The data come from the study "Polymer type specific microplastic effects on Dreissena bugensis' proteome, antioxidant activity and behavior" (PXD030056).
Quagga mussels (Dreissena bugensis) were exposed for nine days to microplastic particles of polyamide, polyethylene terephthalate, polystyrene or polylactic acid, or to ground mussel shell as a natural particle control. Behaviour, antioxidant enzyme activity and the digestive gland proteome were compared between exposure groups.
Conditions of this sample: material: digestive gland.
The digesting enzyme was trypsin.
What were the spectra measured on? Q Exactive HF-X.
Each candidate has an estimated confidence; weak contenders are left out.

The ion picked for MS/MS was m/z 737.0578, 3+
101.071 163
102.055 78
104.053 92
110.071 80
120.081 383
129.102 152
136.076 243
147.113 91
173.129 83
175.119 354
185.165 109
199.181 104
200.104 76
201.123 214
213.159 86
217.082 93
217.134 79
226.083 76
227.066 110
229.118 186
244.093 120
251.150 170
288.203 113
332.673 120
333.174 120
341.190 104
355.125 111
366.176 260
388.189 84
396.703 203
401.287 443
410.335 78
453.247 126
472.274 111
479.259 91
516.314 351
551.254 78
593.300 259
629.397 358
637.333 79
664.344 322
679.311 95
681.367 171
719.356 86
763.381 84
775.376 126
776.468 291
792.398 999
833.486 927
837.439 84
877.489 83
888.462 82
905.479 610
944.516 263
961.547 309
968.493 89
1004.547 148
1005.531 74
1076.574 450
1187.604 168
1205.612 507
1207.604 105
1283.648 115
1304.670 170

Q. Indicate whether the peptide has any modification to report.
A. No modifications to list.

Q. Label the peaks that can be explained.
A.
mz,ion
175.119,y1+ +R
288.203,y2+ +L
401.287,y3+ +L
516.314,y4+ +D
629.397,y5+ +L
776.468,y6+ +F
833.486,y7+ +G
961.547,y8+ +Q
1076.574,y9+ +D
1205.612,y10+ +E
1304.670,y11+ +V
251.150,b2+ +LH
366.176,b3+ +D
479.259,b4+ +I
593.300,b5+ +N
664.344,b6+ +A
332.673,b6++
792.398,b7+ +Q
396.703,b7++
905.479,b8+ +L
453.247,b8++
1004.547,b9+ +V
944.516,y8-NH3+
472.274,y8-H2O++
1187.604,y10-H2O+
775.376,b7-NH3+
388.189,b7-NH3++
888.462,b8-NH3+
877.489,a8+
185.165,LV-CO internal
200.104,AQ internal
201.123,DI-CO internal
213.159,LV internal
229.118,DI internal
244.093,DQ internal
101.071,imm(Q)
102.055,imm(E)
110.071,imm(H)
120.081,imm(F)

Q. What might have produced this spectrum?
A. LHDINAQLVEDQGFLDLLR
Estimated confidence: 0.99

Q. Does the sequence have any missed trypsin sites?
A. Zero missed sites.

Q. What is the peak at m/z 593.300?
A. The ion b5+ accounts for m/z 593.300: the first 5 residues (LHDIN), charge 1+.